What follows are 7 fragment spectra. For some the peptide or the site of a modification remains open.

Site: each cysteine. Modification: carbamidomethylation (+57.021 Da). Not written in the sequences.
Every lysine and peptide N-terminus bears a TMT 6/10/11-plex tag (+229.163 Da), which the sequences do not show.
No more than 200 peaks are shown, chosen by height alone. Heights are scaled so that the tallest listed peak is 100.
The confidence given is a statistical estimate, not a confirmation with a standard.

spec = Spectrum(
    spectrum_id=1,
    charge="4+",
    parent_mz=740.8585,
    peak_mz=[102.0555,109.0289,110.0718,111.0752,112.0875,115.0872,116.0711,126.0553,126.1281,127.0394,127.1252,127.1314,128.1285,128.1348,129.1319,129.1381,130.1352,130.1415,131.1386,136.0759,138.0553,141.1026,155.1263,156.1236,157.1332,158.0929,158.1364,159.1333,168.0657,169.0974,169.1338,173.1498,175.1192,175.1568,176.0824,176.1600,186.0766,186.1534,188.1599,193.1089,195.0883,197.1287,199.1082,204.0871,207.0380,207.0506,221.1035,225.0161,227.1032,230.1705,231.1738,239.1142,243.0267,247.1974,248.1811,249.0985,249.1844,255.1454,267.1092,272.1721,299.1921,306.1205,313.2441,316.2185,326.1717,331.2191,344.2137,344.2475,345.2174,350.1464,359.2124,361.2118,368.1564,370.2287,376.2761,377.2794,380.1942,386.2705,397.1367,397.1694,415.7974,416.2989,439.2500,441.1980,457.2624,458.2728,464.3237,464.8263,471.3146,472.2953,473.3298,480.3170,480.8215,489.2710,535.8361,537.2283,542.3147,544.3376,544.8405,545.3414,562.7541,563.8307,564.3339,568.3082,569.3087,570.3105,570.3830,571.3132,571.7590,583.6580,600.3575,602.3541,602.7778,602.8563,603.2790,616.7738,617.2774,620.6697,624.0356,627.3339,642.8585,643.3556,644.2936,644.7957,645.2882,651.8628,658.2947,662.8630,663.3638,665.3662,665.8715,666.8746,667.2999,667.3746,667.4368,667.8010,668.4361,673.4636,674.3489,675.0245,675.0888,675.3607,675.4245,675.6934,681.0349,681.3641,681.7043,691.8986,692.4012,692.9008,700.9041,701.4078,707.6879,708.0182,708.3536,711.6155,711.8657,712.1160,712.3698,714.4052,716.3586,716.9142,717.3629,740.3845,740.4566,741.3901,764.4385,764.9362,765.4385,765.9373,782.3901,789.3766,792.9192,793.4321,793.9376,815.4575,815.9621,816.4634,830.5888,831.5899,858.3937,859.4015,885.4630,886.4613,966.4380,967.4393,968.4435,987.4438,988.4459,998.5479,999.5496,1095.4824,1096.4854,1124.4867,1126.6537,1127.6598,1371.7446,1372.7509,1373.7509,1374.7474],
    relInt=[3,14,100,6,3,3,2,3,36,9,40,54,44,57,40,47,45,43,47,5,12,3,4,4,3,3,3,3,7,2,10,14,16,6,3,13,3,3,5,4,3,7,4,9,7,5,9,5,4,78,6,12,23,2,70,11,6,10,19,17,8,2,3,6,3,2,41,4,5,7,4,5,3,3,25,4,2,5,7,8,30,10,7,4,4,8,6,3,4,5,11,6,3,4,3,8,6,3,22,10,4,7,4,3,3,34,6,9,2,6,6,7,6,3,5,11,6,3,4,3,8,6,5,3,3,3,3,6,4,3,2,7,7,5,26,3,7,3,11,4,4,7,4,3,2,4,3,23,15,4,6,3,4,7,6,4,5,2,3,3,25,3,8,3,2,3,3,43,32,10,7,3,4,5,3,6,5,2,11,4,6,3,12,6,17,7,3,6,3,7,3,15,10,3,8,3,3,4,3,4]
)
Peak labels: 376.2761 -> y1; 830.5888 -> y3; 415.7974 -> y3²⁺; 480.3170 -> y4²⁺; 544.8405 -> y5²⁺; 602.3541 -> y6²⁺; 666.8746 -> y7²⁺; 764.9362 -> y9²⁺; 815.4575 -> y10²⁺; 344.2137 -> b1; 570.3105 -> b3; 782.3901 -> b5; 471.3146 -> y4-H2O²⁺; 535.8361 -> y5-H2O²⁺; 966.4380 -> b7-H3PO4; 1095.4824 -> b8-H3PO4; 616.7738 -> b9-H3PO4²⁺; 667.2999 -> b10-H3PO4²⁺; 316.2185 -> a1; 542.3147 -> a3; 326.1717 -> int(PVE); 350.1464 -> int(EHT-H2O); 368.1564 -> int(EHT); 441.1980 -> int(PVED); 102.0555 -> immonium E; 110.0718 -> immonium H; 230.1705 -> tag ion; 126.1281 -> reporter; 127.1252 -> reporter; 127.1314 -> reporter; 128.1285 -> reporter; 128.1348 -> reporter; 129.1319 -> reporter; 129.1381 -> reporter; 130.1352 -> reporter; 130.1415 -> reporter; 131.1386 -> reporter; 111.0752 -> immonium H isotope; 231.1738 -> tag ion isotope; 345.2174 -> b1 isotope; 377.2794 -> y1 isotope; 416.2989 -> y3²⁺ isotope; 480.8215 -> y4²⁺ isotope; 545.3414 -> y5²⁺ isotope; 571.3132 -> b3 isotope; 602.8563 -> y6²⁺ isotope; 617.2774 -> b9-H3PO4²⁺ isotope; 667.3746 -> y7²⁺ isotope; 667.8010 -> b10-H3PO4²⁺ isotope; 765.4385 -> y9²⁺ isotope; 765.9373 -> y9²⁺ 2nd isotope; 815.9621 -> y10²⁺ isotope; 816.4634 -> y10²⁺ 2nd isotope; 831.5899 -> y3 isotope; 967.4393 -> b7-H3PO4 isotope; 968.4435 -> b7-H3PO4 2nd isotope; 1096.4854 -> b8-H3PO4 isotope
Interpretation: NPEPDS[Phospho]DEHTPVEDEEPKK at M+1
Confidence: 98%
Theoretical neutral mass: 2958.4104 Da | From protein: NF-kappa-B-activating protein (NKAP, Q8N5F7) | Precursor neutral mass: 2959.405 Da (M+1 peak)

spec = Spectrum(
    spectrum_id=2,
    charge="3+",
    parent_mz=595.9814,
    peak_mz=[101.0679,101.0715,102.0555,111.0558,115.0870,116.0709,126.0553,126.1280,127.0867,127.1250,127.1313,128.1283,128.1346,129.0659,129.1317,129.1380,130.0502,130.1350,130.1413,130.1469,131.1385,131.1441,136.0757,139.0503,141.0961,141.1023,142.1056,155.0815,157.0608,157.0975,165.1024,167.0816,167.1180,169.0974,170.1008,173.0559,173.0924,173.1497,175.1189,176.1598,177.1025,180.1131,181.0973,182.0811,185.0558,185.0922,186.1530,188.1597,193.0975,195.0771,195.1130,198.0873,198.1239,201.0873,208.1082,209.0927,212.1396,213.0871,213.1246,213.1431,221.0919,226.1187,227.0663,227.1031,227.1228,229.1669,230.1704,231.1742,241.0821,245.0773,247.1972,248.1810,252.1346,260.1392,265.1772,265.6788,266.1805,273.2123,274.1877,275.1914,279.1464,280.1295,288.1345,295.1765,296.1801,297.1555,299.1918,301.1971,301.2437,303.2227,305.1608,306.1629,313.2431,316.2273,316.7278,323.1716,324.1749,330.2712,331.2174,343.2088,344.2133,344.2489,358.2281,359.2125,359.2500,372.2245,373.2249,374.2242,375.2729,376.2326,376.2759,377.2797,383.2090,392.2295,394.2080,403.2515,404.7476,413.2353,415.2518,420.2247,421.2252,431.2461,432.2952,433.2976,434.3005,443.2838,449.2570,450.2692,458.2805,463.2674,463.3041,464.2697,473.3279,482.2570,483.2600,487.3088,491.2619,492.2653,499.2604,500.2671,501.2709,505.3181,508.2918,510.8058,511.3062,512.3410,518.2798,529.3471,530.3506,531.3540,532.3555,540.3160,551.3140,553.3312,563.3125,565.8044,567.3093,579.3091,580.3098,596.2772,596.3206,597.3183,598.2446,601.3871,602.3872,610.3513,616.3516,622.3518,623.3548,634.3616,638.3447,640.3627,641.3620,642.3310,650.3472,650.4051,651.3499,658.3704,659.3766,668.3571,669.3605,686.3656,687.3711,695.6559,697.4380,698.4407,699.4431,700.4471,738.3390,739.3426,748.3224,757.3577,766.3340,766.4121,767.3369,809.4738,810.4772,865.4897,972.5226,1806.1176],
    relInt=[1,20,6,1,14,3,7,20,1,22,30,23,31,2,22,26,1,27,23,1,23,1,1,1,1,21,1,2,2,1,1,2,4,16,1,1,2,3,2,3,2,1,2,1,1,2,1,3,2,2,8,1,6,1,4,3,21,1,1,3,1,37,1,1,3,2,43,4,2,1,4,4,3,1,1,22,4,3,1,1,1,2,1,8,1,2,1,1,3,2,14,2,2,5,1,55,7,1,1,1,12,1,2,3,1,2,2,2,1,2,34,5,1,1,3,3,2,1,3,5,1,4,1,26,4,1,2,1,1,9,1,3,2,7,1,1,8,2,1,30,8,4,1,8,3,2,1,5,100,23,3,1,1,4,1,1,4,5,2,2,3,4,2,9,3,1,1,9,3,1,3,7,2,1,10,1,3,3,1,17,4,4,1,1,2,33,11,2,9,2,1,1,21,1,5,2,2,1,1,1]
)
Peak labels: 376.2759 -> y1; 433.2976 -> y2; 530.3506 -> y3; 265.6788 -> y3²⁺; 601.3871 -> y4; 301.1971 -> y4²⁺; 698.4407 -> y5; 510.8058 -> y8²⁺; 344.2133 -> b1; 431.2461 -> b2; 598.2446 -> b3; 766.3340 -> b5; 359.2500 -> y1-NH3; 512.3410 -> y3-H2O; 809.4738 -> y6-NH3; 413.2353 -> b2-H2O; 500.2671 -> b3-H3PO4; 668.3571 -> b5-H3PO4; 748.3224 -> b5-H2O; 403.2515 -> a2; 738.3390 -> a5; 127.0867 -> int(PG-CO); 141.1023 -> int(PA-CO); 155.0815 -> int(PG); 167.1180 -> int(PP-CO); 169.0974 -> int(PA); 195.1130 -> int(PP); 198.1239 -> int(PQ-CO); 226.1187 -> int(PQ); 297.1555 -> int(QPA); 323.1716 -> int(PPQ); 394.2080 -> int(APPQ); 420.2247 -> int(PPQP); 491.2619 -> int(PAPPQ); 101.0715 -> immonium Q; 230.1704 -> tag ion; 126.1280 -> reporter; 127.1250 -> reporter; 127.1313 -> reporter; 128.1283 -> reporter; 128.1346 -> reporter; 129.1317 -> reporter; 129.1380 -> reporter; 130.1350 -> reporter; 130.1413 -> reporter; 130.1469 -> reporter; 131.1385 -> reporter; 131.1441 -> reporter; 142.1056 -> int(PA-CO) isotope; 170.1008 -> int(PA) isotope; 227.1228 -> int(PQ) isotope; 231.1742 -> tag ion isotope; 266.1805 -> y3²⁺ isotope; 324.1749 -> int(PPQ) isotope; 377.2797 -> y1 isotope; 421.2252 -> int(PPQP) isotope; 434.3005 -> y2 isotope; 492.2653 -> int(PAPPQ) isotope; 501.2709 -> b3-H3PO4 isotope; 511.3062 -> y8²⁺ isotope; 531.3540 -> y3 isotope; 532.3555 -> y3 2nd isotope; 602.3872 -> y4 isotope; 669.3605 -> b5-H3PO4 isotope; 699.4431 -> y5 isotope; 700.4471 -> y5 2nd isotope; 739.3426 -> a5 isotope; 767.3369 -> b5 isotope; 810.4772 -> y6-NH3 isotope
Interpretation: NSS[Phospho]PAPPQPAPGK
Confidence: 98%
Theoretical neutral mass: 1784.9228 Da | Precursor mass error: -0.2 ppm | From protein: Cyclin-dependent kinase 12 (CDK12, Q9NYV4) | Precursor neutral mass: 1784.922 Da

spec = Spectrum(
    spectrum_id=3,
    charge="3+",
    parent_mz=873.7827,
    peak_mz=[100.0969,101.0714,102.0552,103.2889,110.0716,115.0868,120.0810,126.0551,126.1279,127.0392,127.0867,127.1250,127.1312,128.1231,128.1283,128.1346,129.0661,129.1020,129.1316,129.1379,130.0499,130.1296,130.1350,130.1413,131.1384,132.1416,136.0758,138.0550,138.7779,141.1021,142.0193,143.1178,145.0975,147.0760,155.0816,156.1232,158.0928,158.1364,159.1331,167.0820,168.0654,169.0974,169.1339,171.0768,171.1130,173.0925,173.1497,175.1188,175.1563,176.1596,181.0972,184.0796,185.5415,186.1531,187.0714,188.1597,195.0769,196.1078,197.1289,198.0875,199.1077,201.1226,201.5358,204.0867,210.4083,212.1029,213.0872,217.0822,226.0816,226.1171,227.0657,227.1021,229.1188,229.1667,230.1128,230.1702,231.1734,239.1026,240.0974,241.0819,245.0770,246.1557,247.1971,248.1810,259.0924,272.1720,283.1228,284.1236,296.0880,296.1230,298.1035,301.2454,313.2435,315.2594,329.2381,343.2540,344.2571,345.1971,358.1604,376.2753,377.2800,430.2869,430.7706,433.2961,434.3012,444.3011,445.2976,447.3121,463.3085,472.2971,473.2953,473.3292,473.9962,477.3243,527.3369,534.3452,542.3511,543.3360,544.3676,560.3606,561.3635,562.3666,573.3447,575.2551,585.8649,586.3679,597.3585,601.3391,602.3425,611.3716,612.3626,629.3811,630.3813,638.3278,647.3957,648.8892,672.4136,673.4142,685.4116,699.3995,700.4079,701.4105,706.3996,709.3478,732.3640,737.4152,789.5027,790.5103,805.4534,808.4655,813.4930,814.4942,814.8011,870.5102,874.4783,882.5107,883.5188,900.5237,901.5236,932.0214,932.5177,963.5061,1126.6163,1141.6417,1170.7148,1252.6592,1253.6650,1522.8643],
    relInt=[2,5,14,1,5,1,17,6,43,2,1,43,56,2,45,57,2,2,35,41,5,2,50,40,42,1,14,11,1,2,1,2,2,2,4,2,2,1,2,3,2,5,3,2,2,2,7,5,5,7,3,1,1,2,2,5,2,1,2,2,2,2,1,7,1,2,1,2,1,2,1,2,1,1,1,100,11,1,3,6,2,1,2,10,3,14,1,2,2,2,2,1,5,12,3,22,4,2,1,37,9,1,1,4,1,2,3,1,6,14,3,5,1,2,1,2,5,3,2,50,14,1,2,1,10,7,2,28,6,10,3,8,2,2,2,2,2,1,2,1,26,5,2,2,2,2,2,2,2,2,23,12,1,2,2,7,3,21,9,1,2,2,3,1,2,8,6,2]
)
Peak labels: no ion series assigned
Interpretation: none found
Precursor neutral mass: 2618.326 Da

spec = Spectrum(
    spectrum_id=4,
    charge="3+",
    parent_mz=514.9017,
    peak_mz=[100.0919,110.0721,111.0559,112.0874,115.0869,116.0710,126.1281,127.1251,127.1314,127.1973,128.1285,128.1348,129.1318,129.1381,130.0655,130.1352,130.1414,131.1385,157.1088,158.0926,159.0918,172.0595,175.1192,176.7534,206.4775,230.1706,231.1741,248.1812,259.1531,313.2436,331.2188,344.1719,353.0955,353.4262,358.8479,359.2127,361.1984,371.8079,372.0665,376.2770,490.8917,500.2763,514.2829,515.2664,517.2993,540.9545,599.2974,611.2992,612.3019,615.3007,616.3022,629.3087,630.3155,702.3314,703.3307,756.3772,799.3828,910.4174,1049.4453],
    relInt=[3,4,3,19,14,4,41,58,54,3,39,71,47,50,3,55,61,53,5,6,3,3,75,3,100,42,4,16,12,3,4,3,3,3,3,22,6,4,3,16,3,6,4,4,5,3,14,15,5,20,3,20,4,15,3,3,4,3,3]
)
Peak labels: 175.1192 -> y1; 361.1984 -> y2; 517.2993 -> y3; 259.1531 -> y3²⁺; 359.2127 -> b1; 157.1088 -> y1-H2O; 158.0926 -> y1-NH3; 344.1719 -> y2-NH3; 500.2763 -> y3-NH3; 615.3007 -> y4-NH3; 702.3314 -> y5-NH3; 799.3828 -> y6-NH3; 629.3087 -> b4-H3PO4; 331.2188 -> a1; 112.0874 -> immonium R-NH3; 159.0918 -> immonium W; 230.1706 -> tag ion; 126.1281 -> reporter; 127.1251 -> reporter; 127.1314 -> reporter; 128.1285 -> reporter; 128.1348 -> reporter; 129.1318 -> reporter; 129.1381 -> reporter; 130.1352 -> reporter; 130.1414 -> reporter; 131.1385 -> reporter; 231.1741 -> tag ion isotope; 616.3022 -> y4-NH3 isotope; 630.3155 -> b4-H3PO4 isotope; 703.3307 -> y5-NH3 isotope
Interpretation: ESS[Phospho]NPSDRWR
Confidence: 55%
Other possibilities: ES[Phospho]SNPSDRWR 45%
Localization is not certain.
From protein: RNA-binding motif protein, X-linked 2 (RBMX2, Q9Y388) | Precursor neutral mass: 1541.683 Da

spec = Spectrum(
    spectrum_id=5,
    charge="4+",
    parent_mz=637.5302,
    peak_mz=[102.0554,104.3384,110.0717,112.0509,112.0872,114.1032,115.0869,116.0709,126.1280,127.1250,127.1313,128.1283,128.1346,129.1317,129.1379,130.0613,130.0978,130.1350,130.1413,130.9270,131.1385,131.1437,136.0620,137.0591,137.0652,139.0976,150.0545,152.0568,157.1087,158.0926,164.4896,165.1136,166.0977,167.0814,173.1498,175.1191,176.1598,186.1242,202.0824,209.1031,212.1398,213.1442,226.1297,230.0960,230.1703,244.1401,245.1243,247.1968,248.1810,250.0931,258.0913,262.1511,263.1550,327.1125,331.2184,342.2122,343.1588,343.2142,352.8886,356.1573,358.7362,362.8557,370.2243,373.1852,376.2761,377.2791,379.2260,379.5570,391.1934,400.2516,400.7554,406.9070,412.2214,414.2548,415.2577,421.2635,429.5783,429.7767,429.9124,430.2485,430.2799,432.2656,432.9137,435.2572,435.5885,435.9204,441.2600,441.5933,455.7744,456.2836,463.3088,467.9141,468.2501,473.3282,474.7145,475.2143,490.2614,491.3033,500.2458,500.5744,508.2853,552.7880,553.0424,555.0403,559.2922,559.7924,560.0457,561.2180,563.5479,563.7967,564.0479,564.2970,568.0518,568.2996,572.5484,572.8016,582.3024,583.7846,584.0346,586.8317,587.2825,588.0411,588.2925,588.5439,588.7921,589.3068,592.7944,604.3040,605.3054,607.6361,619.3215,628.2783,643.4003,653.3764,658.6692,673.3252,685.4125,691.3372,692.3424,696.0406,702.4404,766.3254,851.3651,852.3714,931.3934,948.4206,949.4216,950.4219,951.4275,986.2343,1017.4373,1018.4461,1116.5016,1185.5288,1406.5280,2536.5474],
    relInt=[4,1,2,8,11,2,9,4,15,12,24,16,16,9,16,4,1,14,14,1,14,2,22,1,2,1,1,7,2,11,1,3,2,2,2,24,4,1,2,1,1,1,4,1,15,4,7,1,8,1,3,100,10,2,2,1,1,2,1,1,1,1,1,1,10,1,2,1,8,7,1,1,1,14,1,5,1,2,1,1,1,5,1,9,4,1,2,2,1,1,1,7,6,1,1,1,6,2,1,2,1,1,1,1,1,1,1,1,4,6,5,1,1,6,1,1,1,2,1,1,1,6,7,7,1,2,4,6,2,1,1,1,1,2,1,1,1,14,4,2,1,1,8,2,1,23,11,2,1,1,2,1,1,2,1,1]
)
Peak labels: 175.1191 -> y1; 262.1511 -> y2; 391.1934 -> y3; 490.2614 -> y4; 604.3040 -> y5; 691.3372 -> y6; 851.3651 -> y7; 948.4206 -> y8; 474.7145 -> y8²⁺; 331.2184 -> b1; 432.2656 -> b2; 343.2142 -> b4²⁺; 421.2635 -> b5²⁺; 157.1087 -> y1-H2O; 158.0926 -> y1-NH3; 244.1401 -> y2-H2O; 245.1243 -> y2-NH3; 373.1852 -> y3-H2O; 587.2825 -> y5-NH3; 673.3252 -> y6-H2O; 931.3934 -> y8-NH3; 1017.4373 -> y9-H3PO4; 1116.5016 -> y10-H3PO4; 414.2548 -> b2-H2O; 455.7744 -> b6-H3PO4²⁺; 202.0824 -> int(SN); 230.0960 -> int(PC-CO); 258.0913 -> int(PC); 343.1588 -> int(NVE); 102.0554 -> immonium E; 112.0872 -> immonium R-NH3; 230.1703 -> tag ion; 126.1280 -> reporter; 127.1250 -> reporter; 127.1313 -> reporter; 128.1283 -> reporter; 128.1346 -> reporter; 129.1317 -> reporter; 129.1379 -> reporter; 130.1350 -> reporter; 130.1413 -> reporter; 131.1385 -> reporter; 131.1437 -> reporter; 263.1550 -> y2 isotope; 415.2577 -> b2-H2O isotope; 456.2836 -> b6-H3PO4²⁺ isotope; 475.2143 -> y8²⁺ isotope; 588.2925 -> y5-NH3 isotope; 605.3054 -> y5 isotope; 692.3424 -> y6 isotope; 852.3714 -> y7 isotope; 949.4216 -> y8 isotope; 950.4219 -> y8 2nd isotope; 951.4275 -> y8 3rd isotope; 1018.4461 -> y9-H3PO4 isotope
Interpretation: TTPRRS[Phospho]RS[Phospho]VS[Phospho]PCSNVESR at M+2
Confidence: 99%
Theoretical neutral mass: 2544.0910 Da | From protein: Serine/arginine repetitive matrix protein 2 (SRRM2, Q9UQ35) | Precursor neutral mass: 2546.092 Da (M+2 peak)

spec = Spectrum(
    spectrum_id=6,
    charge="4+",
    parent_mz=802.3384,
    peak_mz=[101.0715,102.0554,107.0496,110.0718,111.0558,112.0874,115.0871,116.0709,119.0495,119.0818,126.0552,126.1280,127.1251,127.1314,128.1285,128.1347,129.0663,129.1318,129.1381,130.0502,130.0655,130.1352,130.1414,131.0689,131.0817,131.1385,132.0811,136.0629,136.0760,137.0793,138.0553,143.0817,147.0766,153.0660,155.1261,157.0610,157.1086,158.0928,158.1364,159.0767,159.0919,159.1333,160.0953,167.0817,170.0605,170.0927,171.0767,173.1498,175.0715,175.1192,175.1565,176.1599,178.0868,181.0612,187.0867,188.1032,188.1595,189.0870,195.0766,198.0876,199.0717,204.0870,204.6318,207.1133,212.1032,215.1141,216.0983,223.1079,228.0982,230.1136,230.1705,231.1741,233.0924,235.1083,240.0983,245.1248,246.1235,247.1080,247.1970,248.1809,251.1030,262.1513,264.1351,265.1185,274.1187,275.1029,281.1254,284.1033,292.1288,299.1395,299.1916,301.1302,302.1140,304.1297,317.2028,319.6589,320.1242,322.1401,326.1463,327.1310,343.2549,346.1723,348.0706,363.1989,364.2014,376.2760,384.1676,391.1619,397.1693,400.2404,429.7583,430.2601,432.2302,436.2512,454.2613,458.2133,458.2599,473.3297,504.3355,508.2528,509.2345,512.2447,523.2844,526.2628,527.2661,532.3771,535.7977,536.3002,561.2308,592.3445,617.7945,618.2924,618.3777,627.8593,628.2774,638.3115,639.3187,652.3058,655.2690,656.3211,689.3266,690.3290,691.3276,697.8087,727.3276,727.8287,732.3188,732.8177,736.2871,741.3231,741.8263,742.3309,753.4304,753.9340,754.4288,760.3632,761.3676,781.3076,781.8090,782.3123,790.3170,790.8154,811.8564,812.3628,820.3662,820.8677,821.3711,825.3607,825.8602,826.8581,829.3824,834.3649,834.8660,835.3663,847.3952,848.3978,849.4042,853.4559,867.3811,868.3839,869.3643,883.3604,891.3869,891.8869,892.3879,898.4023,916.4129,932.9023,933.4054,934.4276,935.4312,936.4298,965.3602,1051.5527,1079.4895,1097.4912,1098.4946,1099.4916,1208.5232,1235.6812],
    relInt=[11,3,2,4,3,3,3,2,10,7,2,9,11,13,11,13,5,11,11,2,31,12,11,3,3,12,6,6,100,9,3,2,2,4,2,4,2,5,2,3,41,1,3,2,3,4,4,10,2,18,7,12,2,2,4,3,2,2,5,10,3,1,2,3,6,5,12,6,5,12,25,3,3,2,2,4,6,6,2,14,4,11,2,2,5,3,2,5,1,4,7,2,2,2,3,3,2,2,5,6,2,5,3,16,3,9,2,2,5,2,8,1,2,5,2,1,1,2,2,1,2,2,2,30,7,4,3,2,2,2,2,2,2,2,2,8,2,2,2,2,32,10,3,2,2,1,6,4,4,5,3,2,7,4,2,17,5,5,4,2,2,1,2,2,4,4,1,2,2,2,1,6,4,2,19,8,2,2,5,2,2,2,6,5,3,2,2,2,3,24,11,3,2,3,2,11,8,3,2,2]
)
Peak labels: no ion series assigned
Interpretation: unknown
Precursor neutral mass: 3205.324 Da

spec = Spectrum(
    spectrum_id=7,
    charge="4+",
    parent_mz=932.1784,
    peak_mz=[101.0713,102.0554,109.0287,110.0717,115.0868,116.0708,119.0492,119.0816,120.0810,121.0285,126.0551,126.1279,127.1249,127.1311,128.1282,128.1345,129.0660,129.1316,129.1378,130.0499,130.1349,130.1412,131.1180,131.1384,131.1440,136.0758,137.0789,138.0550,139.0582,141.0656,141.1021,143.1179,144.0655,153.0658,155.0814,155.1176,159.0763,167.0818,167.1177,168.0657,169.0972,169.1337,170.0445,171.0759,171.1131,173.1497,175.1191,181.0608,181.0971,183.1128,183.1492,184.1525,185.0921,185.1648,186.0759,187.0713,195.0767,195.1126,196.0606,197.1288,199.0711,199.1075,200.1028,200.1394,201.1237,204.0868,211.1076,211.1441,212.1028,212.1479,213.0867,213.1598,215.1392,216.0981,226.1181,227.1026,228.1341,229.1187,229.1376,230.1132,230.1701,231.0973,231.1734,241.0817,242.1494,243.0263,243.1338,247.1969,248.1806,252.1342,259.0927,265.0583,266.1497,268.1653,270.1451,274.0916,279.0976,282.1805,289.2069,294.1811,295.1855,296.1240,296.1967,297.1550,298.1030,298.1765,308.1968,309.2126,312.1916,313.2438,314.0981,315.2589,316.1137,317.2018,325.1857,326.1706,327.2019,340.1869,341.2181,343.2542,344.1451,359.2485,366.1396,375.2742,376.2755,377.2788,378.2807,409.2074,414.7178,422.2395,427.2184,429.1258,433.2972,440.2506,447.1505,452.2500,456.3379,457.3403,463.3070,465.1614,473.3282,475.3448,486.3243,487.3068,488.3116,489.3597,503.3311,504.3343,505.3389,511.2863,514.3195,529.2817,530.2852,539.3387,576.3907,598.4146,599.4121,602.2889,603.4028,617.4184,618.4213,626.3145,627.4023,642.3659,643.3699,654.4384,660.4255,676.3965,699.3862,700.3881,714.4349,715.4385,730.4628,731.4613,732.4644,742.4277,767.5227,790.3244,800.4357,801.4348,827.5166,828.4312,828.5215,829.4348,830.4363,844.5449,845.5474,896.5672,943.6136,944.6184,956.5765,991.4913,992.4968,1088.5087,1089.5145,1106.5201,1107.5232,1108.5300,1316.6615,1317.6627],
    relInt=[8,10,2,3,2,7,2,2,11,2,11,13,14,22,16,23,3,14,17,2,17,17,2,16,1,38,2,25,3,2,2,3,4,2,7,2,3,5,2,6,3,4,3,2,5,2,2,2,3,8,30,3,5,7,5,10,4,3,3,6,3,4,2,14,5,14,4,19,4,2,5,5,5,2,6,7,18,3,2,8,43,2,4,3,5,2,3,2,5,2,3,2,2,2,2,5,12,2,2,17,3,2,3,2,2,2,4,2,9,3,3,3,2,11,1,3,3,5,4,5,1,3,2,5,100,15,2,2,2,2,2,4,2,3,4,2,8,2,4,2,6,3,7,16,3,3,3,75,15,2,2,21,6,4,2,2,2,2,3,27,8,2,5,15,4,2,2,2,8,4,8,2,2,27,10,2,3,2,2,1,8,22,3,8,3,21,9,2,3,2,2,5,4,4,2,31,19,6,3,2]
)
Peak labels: no ion series assigned
Interpretation: unidentified
Precursor neutral mass: 3724.684 Da

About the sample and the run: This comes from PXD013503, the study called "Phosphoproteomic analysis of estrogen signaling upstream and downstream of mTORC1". The sample analysed here came from Homo sapiens. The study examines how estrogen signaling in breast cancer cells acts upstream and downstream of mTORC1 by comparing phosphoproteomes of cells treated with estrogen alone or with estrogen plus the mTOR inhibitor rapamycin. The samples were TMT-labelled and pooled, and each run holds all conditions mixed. For these measurements the instrument was Q Exactive.